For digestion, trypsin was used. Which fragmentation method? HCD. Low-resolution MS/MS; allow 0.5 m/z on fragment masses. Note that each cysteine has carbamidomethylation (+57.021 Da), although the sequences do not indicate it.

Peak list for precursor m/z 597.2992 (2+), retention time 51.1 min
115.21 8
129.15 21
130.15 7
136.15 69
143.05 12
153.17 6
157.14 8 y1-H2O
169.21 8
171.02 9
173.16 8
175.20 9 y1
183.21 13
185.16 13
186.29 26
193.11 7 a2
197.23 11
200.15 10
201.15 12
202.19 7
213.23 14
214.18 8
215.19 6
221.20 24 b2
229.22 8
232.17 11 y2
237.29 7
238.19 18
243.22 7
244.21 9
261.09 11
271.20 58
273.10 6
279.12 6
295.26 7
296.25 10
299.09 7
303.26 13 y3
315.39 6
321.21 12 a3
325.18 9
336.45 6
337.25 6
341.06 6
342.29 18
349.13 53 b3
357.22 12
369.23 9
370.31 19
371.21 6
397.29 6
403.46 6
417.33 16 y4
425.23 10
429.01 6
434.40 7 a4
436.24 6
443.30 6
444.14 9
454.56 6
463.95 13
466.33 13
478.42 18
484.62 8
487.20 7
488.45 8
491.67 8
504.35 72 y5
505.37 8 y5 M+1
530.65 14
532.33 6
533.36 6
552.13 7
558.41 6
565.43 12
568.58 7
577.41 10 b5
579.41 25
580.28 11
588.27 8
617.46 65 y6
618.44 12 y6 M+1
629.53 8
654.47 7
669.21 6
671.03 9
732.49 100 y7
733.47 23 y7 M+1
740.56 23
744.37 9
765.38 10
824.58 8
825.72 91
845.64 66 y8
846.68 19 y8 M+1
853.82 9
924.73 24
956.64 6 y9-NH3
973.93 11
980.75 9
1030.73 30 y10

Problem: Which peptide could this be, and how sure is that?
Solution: YGQLDLSNAGR - high, 99%

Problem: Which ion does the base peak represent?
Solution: At m/z 732.49: y7, corresponding to the last 7 residues (DLSNAGR), charge 1+.

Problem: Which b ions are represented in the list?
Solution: b2, b3 and b5.

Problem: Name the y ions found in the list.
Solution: y1, y2, y3, y4, y5, y6, y7, y8 and y10.

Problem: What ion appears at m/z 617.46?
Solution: Identity of m/z 617.46: y6 - the last 6 residues (LSNAGR), charge 1+.